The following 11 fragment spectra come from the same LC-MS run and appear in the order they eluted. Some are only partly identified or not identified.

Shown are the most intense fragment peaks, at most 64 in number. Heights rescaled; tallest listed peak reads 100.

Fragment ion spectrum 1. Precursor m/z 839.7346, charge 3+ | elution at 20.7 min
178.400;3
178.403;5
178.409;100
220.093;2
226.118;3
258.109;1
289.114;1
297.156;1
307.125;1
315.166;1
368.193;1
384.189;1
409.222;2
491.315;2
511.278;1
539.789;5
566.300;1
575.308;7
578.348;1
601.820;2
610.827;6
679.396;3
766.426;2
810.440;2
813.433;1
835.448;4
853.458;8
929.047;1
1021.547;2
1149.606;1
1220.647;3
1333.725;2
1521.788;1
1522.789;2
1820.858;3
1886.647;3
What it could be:
1. [+304.2071]-SVSTSSPAGAAIASTSGASN[+0.9840]NSSSN (prob. 0.45)
2. [+304.2071]-SVSTSSPAGAAIASTSGASNN[+0.9840]SSSN (prob. 0.40)
Species: Homo sapiens
Marked peaks (first sequence): 220.093: y2+ | 289.114: y3-H2O+ | 307.125: y3+ | 491.315: b2+ | 578.348: b3+ | 679.396: b4+ | 766.426: b5+ | 835.448: b6-H2O+ | 853.458: b6+ | 1021.547: b8+ | 1149.606: b10+ | 1220.647: b11+ | 1333.725: b12+

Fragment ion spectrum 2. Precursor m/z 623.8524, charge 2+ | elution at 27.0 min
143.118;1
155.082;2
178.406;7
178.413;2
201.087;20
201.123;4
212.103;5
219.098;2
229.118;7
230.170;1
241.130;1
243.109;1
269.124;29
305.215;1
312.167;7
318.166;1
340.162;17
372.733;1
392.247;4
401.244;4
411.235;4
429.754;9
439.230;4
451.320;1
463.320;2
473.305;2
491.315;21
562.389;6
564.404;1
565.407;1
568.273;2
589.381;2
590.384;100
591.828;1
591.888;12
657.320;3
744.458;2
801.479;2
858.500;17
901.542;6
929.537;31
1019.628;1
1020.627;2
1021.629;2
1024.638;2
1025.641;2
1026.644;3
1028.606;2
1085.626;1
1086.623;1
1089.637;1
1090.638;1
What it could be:
1. [+304.2071]-SVVPGGGAVEA (prob. 0.99)
Modified residues: a TMTpro tag on the N-terminus; Theoretical neutral mass: 1245.6890 Da; Cleavages seen: 8 of 10; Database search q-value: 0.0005; Species: Homo sapiens; Residues whose order the peaks leave open: P4-G5, E10-A11
Marked peaks: 155.082: internal-PG | 201.087: y2-H2O+ | 201.123: internal-VE-CO | 212.103: internal-PGG | 219.098: y2+ | 229.118: internal-VE | 243.109: internal-GGGA | 269.124: internal-PGGG | 305.215: intact tag | 318.166: y3+ | 340.162: internal-PGGGA | 392.247: b1+ | 439.230: internal-PGGGAV | 463.320: a2+ | 473.305: b2-H2O+ | 491.315: b2+ | 562.389: a3+ | 590.384: b3+ | 657.320: y8+ | 744.458: b5+ | 801.479: b6+ | 858.500: b7+ | 901.542: a8+ | 929.537: b8+ | 1028.606: b9+

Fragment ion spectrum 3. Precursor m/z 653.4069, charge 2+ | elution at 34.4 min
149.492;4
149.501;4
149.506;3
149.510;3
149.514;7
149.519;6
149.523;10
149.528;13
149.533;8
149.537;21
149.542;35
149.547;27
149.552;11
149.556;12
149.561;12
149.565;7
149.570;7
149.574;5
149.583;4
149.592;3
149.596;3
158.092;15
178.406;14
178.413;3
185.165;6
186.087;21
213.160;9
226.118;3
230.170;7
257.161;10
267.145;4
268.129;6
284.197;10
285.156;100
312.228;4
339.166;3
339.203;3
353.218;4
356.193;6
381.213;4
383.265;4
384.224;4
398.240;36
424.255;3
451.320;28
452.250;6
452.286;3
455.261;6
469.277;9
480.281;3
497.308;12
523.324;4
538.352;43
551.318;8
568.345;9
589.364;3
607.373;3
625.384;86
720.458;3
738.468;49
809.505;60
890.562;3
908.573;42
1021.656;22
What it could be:
1. NAVIVALSSK[+304.2071] (prob. 0.99)
Modified residues: a TMTpro tag on K10; Theoretical neutral mass: 1304.7988 Da; Cleavages seen: 8 of 9; Species: Homo sapiens; Residues whose order the peaks leave open: N1-A2
Marked peaks: 158.092: a2+ | 185.165: internal-VI-CO | 186.087: b2+ | 213.160: internal-VI | 257.161: a3+ | 267.145: b3-H2O+ | 268.129: b3-NH3+ | 284.197: internal-AVI | 285.156: b3+ | 312.228: internal-VIV | 381.213: b4-NH3+ | 383.265: internal-AVIV | 398.240: b4+ | 451.320: y1+ | 480.281: b5-NH3+ | 497.308: b5+ | 538.352: y2+ | 551.318: b6-NH3+ | 568.345: b6+ | 607.373: y3-H2O+ | 625.384: y3+ | 720.458: y4-H2O+ | 738.468: y4+ | 809.505: y5+ | 890.562: y6-H2O+ | 908.573: y6+ | 1021.656: y7+

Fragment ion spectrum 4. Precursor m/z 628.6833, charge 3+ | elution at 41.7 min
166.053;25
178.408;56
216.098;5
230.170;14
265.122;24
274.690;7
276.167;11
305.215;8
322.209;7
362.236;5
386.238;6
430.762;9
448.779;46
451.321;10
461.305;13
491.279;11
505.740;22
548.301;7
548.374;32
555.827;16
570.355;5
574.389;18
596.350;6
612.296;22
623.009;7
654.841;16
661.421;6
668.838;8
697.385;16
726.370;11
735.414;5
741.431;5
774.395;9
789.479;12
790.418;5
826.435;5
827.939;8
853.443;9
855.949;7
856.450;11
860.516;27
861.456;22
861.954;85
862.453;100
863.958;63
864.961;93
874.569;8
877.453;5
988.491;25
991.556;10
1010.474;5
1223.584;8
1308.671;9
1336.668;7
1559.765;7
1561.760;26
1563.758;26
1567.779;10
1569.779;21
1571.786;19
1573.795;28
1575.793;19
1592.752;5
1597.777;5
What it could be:
1. [+304.2071]-GEGPEVDVNLPK[+304.2071] + a sodium ion in place of a proton (+21.982 Da) (site open) (prob. 0.40)
Marked peaks: 274.690: y2++ | 305.215: intact tag | 362.236: b1+ | 451.321: y1+ | 491.279: b2+ | 548.301: b3+ | 548.374: y2+ | 555.827: y7++ | 623.009: precursor-NH3+++ | 697.385: y10++ | 774.395: b5+ | 874.569: y5+ | 1010.474: b7+ | 1223.584: b9+ | 1308.671: a10+ | 1336.668: b10+

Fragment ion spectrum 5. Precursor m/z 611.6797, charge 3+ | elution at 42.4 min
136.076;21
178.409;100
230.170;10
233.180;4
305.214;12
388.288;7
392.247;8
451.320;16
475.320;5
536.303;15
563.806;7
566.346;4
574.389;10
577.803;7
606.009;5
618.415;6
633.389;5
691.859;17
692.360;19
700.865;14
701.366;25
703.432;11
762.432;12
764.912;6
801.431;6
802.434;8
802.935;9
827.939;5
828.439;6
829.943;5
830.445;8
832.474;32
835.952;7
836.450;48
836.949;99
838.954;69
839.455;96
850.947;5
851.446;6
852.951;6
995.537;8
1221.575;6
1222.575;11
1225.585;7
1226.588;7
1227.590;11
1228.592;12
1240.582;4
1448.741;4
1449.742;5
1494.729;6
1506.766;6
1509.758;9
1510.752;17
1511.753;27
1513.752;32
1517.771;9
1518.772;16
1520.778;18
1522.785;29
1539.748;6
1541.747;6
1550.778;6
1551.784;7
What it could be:
1. [+304.2071]-SIQEIQELDK[+304.2071], carrying a sodium ion in place of a proton (+21.982 Da) at an undetermined site (prob. 0.40)
Marked peaks: 305.214: intact tag | 392.247: b1+ | 451.320: y1+ | 536.303: y6++ | 566.346: y2+ | 606.009: precursor-NH3+++ | 633.389: b3+ | 762.432: b4+

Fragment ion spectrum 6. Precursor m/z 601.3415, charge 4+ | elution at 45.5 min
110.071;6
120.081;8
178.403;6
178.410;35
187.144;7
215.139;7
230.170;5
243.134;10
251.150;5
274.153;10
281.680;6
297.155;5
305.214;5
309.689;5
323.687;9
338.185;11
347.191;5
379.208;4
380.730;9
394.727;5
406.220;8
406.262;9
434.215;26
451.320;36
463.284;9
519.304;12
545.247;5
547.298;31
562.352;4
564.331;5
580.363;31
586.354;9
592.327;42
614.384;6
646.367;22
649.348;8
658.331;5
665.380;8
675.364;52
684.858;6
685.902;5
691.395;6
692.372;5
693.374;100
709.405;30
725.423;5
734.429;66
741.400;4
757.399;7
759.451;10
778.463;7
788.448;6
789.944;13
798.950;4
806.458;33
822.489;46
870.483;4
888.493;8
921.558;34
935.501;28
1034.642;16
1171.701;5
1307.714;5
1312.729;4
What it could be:
1. [+304.2071]-TGETLEPAGAHLVLEEK[+304.2071] (prob. 0.99)
Modified residues: a TMTpro tag on the N-terminus and a TMTpro tag on K17; Theoretical neutral mass: 2401.3350 Da; Cleavages seen: 14 of 16; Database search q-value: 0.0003; Species: Homo sapiens; Residues whose order the peaks leave open: A8-A10
Marked peaks: 110.071: Imm-H | 187.144: internal-TL-CO | 215.139: internal-TL | 243.134: internal-LE | 251.150: internal-HL | 281.680: y2-H2O++ | 297.155: internal-PAGA | 305.214: intact tag | 379.208: internal-GAHL | 406.262: b1+ | 434.215: internal-PAGAH | 451.320: y1+ | 463.284: b2+ | 547.298: internal-PAGAHL | 562.352: y2-H2O+ | 564.331: a3+ | 580.363: y2+ | 586.354: y7++ | 592.327: b3+ | 665.380: a4+ | 675.364: b4-H2O+ | 684.858: b11++ | 685.902: y10++ | 691.395: y3-H2O+ | 692.372: y3-NH3+ | 693.374: b4+ | 709.405: y3+ | 725.423: y11-H2O++ | 734.429: y11++ | 741.400: b12++ | 778.463: a5+ | 788.448: b5-H2O+ | 789.944: y12-H2O++ | 798.950: y12++ | 806.458: b5+ | 822.489: y4+ | 921.558: y5+ | 935.501: b6+ | 1034.642: y6+ | 1171.701: y7+

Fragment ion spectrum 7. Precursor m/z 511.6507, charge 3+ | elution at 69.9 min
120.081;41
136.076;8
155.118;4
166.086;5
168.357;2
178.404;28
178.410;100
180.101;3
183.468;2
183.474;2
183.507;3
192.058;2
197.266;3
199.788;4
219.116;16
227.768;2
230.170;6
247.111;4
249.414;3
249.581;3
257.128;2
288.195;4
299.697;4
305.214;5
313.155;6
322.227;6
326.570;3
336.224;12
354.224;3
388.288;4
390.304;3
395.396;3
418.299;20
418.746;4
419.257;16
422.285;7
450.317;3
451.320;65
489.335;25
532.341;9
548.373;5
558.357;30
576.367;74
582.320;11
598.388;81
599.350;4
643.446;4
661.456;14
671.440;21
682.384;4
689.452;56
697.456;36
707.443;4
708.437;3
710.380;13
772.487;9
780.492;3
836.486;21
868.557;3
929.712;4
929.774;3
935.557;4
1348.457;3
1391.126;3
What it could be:
1. [+304.2071]-IASIM[+15.9949]VFK[+304.2071] (prob. 0.99)
Modified residues: a TMTpro tag on the N-terminus, oxidation on M5 and a TMTpro tag on K8; Theoretical neutral mass: 1531.9293 Da; Cleavages seen: 7 of 7; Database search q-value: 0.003; Species: Homo sapiens; Residues whose order the peaks leave open: none
Marked peaks: 120.081: Imm-F | 219.116: internal-M[+15.9949]V-CO | 247.111: internal-M[+15.9949]V | 299.697: y2++ | 305.214: intact tag | 390.304: a1+ | 418.299: b1+ | 451.320: y1+ | 489.335: b2+ | 548.373: a3+ | 558.357: b3-H2O+ | 576.367: b3+ | 598.388: y2+ | 661.456: a4+ | 671.440: b4-H2O+ | 689.452: b4+ | 697.456: y3+ | 772.487: b5-CH4SO+ | 780.492: y4-CH4SO+ | 836.486: b5+ | 935.557: b6+

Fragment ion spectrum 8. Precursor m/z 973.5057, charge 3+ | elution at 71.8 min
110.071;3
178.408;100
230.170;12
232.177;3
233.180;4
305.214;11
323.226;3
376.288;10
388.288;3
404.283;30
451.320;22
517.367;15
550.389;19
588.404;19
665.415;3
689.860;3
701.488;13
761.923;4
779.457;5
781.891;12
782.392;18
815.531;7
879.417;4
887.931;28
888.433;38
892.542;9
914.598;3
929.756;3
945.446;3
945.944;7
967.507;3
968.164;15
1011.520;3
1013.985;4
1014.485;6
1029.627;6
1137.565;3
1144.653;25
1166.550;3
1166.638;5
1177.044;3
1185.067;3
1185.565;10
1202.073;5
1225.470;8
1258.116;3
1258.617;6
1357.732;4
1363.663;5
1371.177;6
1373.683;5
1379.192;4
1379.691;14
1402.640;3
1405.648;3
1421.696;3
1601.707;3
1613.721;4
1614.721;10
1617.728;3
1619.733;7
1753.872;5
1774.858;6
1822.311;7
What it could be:
1. [+304.2071]-VIAINVDDPDAANYNDINDVK[+304.2071] + a sodium ion in place of a proton (+21.982 Da) (site open) (prob. 0.90)
Species: Homo sapiens
Marked peaks: 305.214: intact tag | 376.288: a1+ | 404.283: b1+ | 451.320: y1+ | 517.367: b2+ | 550.389: y2+ | 588.404: b3+ | 665.415: y3+ | 701.488: b4+ | 779.457: y4+ | 815.531: b5+ | 879.417: y13-NH3++ | 887.931: y13++ | 888.433: y13++ iso1 | 892.542: y5+ | 914.598: b6+ | 945.446: y14++ | 945.944: y14++ iso1 | 967.507: precursor-H2O+++ | 1029.627: b7+ | 1144.653: b8+ | 1258.116: y20++ | 1258.617: y20++ iso1 | 1774.858: y13+

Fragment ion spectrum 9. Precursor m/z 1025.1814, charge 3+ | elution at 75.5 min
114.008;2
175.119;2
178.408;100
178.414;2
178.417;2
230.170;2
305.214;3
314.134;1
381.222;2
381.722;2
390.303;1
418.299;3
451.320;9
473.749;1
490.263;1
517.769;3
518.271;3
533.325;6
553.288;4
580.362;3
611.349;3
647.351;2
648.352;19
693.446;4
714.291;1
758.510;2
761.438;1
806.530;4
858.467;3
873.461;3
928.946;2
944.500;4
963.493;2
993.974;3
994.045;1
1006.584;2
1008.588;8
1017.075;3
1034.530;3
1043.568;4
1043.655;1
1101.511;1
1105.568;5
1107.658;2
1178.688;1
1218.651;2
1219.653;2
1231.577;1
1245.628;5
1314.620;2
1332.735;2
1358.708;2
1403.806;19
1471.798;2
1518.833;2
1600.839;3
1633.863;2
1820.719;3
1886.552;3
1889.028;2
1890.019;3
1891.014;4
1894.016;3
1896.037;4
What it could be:
1. [+304.2071]-VEDLSDAAIISTSTAEC[+57.0215]M[+15.9949]PISASIDR with an M+1 precursor (prob. 0.90)
Modified residues: a TMTpro tag on the N-terminus, carbamidomethylation on C17 and oxidation on M18; Theoretical neutral mass: 3071.4963 Da; Cleavages seen: 10 of 25; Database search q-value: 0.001; Species: Homo sapiens; Residues whose order the peaks leave open: V1-E2, S5-D6, I10-M18, P19-A22, S23-D25
Marked peaks: 175.119: y1+ | 305.214: intact tag | 490.263: y4+ | 533.325: b2+ | 648.352: b3+ | 761.438: b4+ | 858.467: y8+ | 963.493: b6+ | 1034.530: b7+ | 1105.568: b8+ | 1218.651: b9+ | 1219.653: b9+ iso1

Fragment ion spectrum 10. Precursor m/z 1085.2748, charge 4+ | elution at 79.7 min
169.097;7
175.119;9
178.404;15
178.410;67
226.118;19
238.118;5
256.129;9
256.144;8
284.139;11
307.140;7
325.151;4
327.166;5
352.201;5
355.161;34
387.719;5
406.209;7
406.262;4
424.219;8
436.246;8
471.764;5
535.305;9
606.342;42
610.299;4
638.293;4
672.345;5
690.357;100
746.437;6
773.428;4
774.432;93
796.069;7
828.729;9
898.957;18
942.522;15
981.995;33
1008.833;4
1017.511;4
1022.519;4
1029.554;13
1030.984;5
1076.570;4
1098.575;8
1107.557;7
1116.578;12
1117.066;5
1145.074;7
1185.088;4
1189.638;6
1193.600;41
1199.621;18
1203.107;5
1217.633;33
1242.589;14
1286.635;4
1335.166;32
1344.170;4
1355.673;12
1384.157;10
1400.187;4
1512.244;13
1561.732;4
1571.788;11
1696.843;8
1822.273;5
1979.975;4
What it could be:
1. [+304.2071]-TEAPAPASSTPQEPWPGPTAPS[+79.9663]PTSRPPWAVDPAFAER (prob. 0.90)
Modified residues: a TMTpro tag on the N-terminus and phosphorylation on S22; Theoretical neutral mass: 4337.0755 Da; Cleavages seen: 15 of 37; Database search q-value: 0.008; Species: Homo sapiens; Residues whose order the peaks leave open: P4-A5, P6-A7, P11-E13, P14-W15, P16-A20, P21-S22, P23-R26, P27-D32, P33-E37
Marked peaks: 169.097: internal-AP | 175.119: y1+ | 226.118: internal-PQ | 238.118: internal-PAS-H2O | 256.129: internal-PAS | 256.144: internal-PW-CO | 284.139: internal-PW | 327.166: internal-TPQ | 355.161: internal-PQE | 406.262: b1+ | 424.219: internal-PAPAS | 535.305: b2+ | 606.342: b3+ | 638.293: internal-PQEPW | 672.345: y6-H2O+ | 690.357: y6+ | 746.437: a5+ | 774.432: b5+ | 828.729: y23+++ | 898.957: y16++ | 942.522: b7+ | 981.995: y18-H3PO4++ | 1017.511: y19-H3PO4++ | 1029.554: b8+ | 1030.984: y18++ | 1098.575: b9-H2O+ | 1116.578: b9+ | 1145.074: y22-H3PO4++ | 1189.638: a10+ | 1193.600: y23-H3PO4++ | 1199.621: b10-H2O+ | 1217.633: b10+ | 1242.589: y23++ | 1286.635: y24-H3PO4++ | 1335.166: y25-H3PO4++ | 1355.673: y12+ | 1384.157: y25++ | 1512.244: y28-H3PO4++ | 1571.788: b13+

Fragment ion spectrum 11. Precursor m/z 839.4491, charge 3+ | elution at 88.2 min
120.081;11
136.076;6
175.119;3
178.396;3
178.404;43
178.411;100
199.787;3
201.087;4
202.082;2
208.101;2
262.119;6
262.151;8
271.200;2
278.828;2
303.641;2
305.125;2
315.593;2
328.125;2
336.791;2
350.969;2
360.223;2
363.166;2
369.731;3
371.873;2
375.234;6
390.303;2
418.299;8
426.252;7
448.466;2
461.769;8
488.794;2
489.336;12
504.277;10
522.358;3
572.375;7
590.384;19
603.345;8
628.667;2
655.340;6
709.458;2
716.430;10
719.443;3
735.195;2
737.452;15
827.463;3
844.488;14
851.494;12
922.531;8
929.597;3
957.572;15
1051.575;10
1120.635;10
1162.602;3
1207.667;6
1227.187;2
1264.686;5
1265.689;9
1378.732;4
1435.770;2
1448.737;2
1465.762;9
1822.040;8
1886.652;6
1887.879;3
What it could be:
1. [+304.2071]-LATFNAESNGSYLQLVEISR (prob. 0.99)
Modified residues: a TMTpro tag on the N-terminus; Theoretical neutral mass: 2515.3243 Da; Cleavages seen: 19 of 19; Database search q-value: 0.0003; Species: Bos taurus; Residues whose order the peaks leave open: none
Marked peaks: 120.081: Imm-F | 136.076: Imm-Y | 175.119: y1+ | 201.087: internal-AE | 202.082: internal-SN | 262.119: internal-FN | 262.151: y2+ | 363.166: internal-TFN | 375.234: y3+ | 390.303: a1+ | 418.299: b1+ | 489.336: b2+ | 504.277: y4+ | 572.375: b3-H2O+ | 590.384: b3+ | 603.345: y5+ | 709.458: a4+ | 716.430: y6+ | 719.443: b4-H2O+ | 737.452: b4+ | 827.463: y7-NH3+ | 844.488: y7+ | 851.494: b5+ | 922.531: b6+ | 957.572: y8+ | 1051.575: b7+ | 1120.635: y9+ | 1207.667: y10+ | 1264.686: y11+ | 1378.732: y12+ | 1448.737: y13-NH3+ | 1465.762: y13+

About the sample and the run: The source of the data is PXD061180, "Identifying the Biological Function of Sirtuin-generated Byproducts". Sample origin: Homo sapiens. Sample details: strain: HCT116; material: cell lysate; extract: soluble fraction after 48-58 °C heat gradient; multiplexed treatments: water control, O-acetyl-ADP-ribose, ADP-ribose, nicotinamide, NAD, AMP (1 mM each). Peptides were produced with trypsin as the protease. The measurements used Orbitrap Fusion Lumos as the mass spectrometer and HCD for fragmentation.